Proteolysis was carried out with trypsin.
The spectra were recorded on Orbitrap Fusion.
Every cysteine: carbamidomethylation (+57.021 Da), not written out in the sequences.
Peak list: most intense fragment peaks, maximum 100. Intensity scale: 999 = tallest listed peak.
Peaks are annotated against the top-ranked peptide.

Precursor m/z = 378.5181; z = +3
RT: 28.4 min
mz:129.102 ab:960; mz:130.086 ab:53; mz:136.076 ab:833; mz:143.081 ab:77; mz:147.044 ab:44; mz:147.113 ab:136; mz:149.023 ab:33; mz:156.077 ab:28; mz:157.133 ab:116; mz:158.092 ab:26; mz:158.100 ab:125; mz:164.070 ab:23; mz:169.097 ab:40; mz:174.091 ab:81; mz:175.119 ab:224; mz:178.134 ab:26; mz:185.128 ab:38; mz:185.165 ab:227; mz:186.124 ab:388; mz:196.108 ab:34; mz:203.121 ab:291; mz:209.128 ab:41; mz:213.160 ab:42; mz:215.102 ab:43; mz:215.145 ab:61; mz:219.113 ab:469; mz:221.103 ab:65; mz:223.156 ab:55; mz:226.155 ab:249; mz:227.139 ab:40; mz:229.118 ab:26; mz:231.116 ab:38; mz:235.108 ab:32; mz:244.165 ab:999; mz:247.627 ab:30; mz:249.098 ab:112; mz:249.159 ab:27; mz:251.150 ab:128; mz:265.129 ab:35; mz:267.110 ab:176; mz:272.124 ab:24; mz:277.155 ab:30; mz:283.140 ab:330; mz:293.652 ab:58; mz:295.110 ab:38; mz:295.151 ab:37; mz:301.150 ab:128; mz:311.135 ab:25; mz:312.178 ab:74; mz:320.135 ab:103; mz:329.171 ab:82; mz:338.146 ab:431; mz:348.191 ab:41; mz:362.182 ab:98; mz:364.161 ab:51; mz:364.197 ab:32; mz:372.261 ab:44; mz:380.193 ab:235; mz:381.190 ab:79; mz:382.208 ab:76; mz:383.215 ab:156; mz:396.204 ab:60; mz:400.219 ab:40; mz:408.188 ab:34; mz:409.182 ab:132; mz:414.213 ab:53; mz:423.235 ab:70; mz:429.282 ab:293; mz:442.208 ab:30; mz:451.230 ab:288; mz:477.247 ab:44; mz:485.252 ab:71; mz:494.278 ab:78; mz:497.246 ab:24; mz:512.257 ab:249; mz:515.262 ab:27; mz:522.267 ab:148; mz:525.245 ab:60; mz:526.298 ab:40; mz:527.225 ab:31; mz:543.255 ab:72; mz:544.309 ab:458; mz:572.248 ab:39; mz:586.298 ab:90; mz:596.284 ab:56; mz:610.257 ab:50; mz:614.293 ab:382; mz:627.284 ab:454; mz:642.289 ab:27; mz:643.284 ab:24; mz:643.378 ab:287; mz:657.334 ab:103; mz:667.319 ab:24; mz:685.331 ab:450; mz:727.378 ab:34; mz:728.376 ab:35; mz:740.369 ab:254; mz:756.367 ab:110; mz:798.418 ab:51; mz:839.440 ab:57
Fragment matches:
m/z 136.076: Imm-Y
m/z 158.092: y1-NH3
m/z 175.119: y1
m/z 247.627: y4-H2O²⁺
m/z 295.110: b2
m/z 295.151: y2-NH3
m/z 312.178: y2
m/z 383.215: y3
m/z 512.257: y4
m/z 610.257: y5-NH3
m/z 627.284: y5
m/z 740.369: y6
m/z 839.440: y7
Candidates:
1. YMVIDEAHR	confident
Calculated monoisotopic mass: 1132.5335 Da
Mass error: -0.9 ppm
Intensity explained: 18%
Order not fixed by the main ion series: Y1-M2
Likely interfering peptide: AAEHLYAIVDGKPK (4+), giving b2 143.081, y1 147.113, y2 244.165, b3 272.124, y3 372.261, b4 409.182, y4 429.282, b5 522.267, y5 544.309, y6 643.378, b6 685.331, b7 756.367